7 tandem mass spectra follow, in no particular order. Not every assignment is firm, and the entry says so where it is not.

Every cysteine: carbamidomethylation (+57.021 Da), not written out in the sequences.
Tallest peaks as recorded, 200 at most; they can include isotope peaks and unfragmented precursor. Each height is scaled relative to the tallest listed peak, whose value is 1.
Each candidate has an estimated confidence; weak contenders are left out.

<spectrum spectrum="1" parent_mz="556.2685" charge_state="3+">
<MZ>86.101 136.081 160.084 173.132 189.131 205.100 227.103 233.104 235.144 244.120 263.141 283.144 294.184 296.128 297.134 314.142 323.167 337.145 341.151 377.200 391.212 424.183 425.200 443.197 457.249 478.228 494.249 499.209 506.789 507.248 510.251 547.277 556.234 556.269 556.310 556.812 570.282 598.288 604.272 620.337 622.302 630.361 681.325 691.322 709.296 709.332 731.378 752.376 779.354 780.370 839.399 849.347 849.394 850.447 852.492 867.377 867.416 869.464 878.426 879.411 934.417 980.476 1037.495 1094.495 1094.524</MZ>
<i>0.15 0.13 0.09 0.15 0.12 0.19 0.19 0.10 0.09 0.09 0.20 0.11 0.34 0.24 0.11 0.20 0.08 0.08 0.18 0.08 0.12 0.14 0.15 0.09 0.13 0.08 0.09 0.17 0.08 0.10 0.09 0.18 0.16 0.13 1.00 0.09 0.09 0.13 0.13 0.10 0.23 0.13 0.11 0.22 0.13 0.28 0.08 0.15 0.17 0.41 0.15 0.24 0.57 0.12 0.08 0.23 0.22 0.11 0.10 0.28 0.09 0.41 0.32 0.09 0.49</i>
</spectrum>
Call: RYASGSSASLGGPESAVA (0.90)
Modifications: none; Elemental formula: C69H111N21O27; Precursor error: -7.3 ppm; Stretches of unproven order: R1-A3, S4-S6, P13-A18
Assignments:
391.212,b3
622.302,b6
709.332,b7
780.370,b8
867.416,b9
980.476,b10
1037.495,b11
1094.524,b12
604.272,b6-H2O
691.322,b7-H2O
849.394,b9-H2O
425.200,b9-H2O^2
510.251,b11-H2O^2
752.376,a8
341.151,GGPE internal

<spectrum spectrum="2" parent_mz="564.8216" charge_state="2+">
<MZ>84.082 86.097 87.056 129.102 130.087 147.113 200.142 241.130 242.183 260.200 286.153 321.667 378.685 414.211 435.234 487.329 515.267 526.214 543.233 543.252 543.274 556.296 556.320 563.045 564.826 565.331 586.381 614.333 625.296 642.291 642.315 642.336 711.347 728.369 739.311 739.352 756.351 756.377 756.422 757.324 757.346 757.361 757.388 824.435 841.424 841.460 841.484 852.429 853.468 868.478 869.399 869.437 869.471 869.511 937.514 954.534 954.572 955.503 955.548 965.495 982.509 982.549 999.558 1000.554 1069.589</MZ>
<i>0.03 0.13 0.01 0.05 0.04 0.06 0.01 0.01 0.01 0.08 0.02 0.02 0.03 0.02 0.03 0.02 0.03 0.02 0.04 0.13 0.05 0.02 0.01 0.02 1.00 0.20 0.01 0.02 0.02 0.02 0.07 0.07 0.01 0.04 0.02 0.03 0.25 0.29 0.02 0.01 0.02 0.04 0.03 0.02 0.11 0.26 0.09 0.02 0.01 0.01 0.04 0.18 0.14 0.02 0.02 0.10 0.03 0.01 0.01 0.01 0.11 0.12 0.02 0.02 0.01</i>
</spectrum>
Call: REQEVNILK (0.99)
Modifications: none; Elemental formula: C48H85N15O16; Precursor error: -1.1 ppm; Stretches of unproven order: R1-E2
Assignments:
147.113,y1
260.200,y2
487.329,y4
586.381,y5
286.153,b2
414.211,b3
543.252,b4
642.315,b5
321.667,b5^2
756.351,b6
378.685,b6^2
869.437,b7
435.234,b7^2
982.549,b8
129.102,y1-H2O
130.087,y1-NH3
954.534,y8-H2O
955.503,y8-NH3
625.296,b5-NH3
739.352,b6-NH3
852.429,b7-NH3
965.495,b8-NH3
728.369,a6
841.460,a7
556.320,p-NH3^2
564.826,p^2
84.082,imm(K-NH3)
86.097,imm(L/I)
87.056,imm(N)
565.331,p^2+i

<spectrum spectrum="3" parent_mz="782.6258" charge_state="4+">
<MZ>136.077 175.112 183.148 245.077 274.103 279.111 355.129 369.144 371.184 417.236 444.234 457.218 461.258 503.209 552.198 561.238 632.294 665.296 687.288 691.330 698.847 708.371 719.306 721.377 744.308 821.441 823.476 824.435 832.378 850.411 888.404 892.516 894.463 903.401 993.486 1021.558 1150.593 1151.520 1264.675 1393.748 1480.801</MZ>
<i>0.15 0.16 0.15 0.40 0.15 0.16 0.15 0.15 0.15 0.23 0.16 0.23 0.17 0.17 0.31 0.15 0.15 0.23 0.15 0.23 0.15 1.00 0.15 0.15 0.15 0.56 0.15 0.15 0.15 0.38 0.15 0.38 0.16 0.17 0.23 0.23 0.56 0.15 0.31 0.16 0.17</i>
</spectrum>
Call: TGDDYIAIGADEEELGSQIEEAIYQEIR (0.60)
Assignments:
708.371,y5
821.441,y6
1150.593,y9
274.103,b3
552.198,b5
691.330,y5-NH3
888.404,b9-H2O
136.077,imm(Y)

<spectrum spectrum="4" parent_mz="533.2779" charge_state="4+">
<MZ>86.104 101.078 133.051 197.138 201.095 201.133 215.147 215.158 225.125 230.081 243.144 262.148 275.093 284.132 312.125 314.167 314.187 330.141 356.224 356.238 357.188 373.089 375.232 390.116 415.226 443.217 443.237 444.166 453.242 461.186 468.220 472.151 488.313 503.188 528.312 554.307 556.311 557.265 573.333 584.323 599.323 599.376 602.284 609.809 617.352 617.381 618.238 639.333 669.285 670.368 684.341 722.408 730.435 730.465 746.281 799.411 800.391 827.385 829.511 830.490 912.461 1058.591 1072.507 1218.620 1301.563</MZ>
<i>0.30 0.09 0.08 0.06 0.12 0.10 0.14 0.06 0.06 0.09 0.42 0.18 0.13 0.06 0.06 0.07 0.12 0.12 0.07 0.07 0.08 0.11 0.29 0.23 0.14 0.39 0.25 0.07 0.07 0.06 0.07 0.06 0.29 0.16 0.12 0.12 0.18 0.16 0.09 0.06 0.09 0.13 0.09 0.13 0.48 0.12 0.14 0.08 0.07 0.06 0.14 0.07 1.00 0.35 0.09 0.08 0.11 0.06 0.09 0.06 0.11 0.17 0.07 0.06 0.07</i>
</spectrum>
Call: IEAELQDICNDVLELLDK (0.90)
Modifications: only the fixed ones; Elemental formula: C91H152N22O34S; Precursor error: +12.3 ppm; Stretches of unproven order: I1-A3, Q6-I8, N10-D11, L16-K18
Assignments:
375.232,y3
488.313,y4
617.352,y5
730.435,y6
829.511,y7
1058.591,y9
1218.620,y10
609.809,y10^2
314.167,b3
443.217,b4
556.311,b5
912.461,b8
1072.507,b9
1301.563,b11
225.125,b2-H2O

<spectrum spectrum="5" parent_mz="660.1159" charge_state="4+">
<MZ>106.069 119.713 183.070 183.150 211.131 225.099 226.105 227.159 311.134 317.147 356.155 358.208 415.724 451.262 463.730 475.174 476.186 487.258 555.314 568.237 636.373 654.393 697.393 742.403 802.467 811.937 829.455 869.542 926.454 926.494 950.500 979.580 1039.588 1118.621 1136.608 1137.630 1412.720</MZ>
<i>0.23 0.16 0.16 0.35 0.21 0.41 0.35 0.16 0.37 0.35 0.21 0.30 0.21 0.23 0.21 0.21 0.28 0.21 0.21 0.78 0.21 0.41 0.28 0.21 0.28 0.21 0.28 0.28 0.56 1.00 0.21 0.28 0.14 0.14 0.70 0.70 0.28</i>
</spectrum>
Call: EAQLLVFTIPIFEPLPSQYYIR (0.90)
Modifications: none; Elemental formula: C128H193N27O33; Precursor error: +3.4 ppm; Stretches of unproven order: E1-L5, F7-I9, P10-I11, F12-E13, P14-S17, Q18-Y19, Y20-R22
Assignments:
451.262,y3
742.403,y5
1136.608,y9
1412.720,y11
811.937,y13^2
555.314,b5
654.393,b6
1118.621,y9-H2O
311.134,b3-H2O
636.373,b6-H2O
487.258,PIFE internal
697.393,PIFEPL internal

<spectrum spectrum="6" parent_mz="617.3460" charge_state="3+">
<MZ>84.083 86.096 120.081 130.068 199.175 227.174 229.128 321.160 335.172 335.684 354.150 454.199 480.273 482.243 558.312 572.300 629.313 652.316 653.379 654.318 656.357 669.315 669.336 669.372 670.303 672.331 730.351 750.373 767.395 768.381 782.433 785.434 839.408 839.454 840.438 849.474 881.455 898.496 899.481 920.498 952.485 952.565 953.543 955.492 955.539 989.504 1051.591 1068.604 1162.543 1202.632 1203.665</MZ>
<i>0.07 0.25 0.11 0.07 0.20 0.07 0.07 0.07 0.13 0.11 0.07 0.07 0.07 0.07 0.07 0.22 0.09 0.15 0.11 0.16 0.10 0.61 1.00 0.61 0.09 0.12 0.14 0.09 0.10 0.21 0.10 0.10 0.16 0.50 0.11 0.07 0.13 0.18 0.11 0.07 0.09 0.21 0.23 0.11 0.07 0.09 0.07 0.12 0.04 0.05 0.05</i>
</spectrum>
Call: LLDLENSLLGLPSFYR (0.90)
Modifications: none; Elemental formula: C86H136N20O25; Precursor error: +9.5 ppm; Stretches of unproven order: D3-L8, P12-R16
Assignments:
669.336,y5
335.172,y5^2
782.433,y6
839.454,y7
227.174,b2
898.496,b8
1068.604,b10
321.160,y2-NH3
652.316,y5-NH3
767.395,b7-H2O
768.381,b7-NH3
881.455,b8-NH3
1051.591,b10-NH3
86.096,imm(L/I)
120.081,imm(F)

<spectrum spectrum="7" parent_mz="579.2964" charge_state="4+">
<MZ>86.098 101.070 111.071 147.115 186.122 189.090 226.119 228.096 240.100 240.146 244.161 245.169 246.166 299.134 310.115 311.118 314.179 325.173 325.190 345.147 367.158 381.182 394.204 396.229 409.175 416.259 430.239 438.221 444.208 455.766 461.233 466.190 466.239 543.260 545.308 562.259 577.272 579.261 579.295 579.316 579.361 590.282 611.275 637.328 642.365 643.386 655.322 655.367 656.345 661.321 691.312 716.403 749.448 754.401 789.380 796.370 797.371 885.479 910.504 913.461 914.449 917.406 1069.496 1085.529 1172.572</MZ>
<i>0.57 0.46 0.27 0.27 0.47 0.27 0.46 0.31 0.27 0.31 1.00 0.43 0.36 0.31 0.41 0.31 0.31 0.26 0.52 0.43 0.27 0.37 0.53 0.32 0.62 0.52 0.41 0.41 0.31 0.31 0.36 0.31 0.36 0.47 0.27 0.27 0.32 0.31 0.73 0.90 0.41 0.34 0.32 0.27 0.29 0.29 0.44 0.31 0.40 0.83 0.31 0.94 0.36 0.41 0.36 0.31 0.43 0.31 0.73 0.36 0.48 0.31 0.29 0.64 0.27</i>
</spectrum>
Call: LGSTAPQVLSTSSPAQQAENEAK (0.90)
Modifications: none; Elemental formula: C96H160N28O38; Precursor error: +5.0 ppm; Stretches of unproven order: L1-A5, P6-V8, L9-S12, P14-Q16, N20-A22
Assignments:
147.115,y1
461.233,y4
590.282,y5
661.321,y6
789.380,y7
1085.529,y10
543.260,y10^2
1172.572,y11
430.239,b5
754.401,b8
444.208,y4-NH3
637.328,b7-H2O
579.295,p^4
325.190,PQV internal
396.229,APQV internal
86.098,imm(L/I)
101.070,imm(Q)

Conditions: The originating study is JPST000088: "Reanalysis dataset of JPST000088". Species sampled: Homo sapiens. Human dermal fibroblast proteome digested, analysed without prefractionation on a two-meter-long monolithic silica C18 capillary column coupled to a TripleTOF 5600; searched with ProteinPilot, X!Tandem and Comet at 1% FDR. The proteins were cleaved with trypsin. The measurements were made on TripleTOF 5600.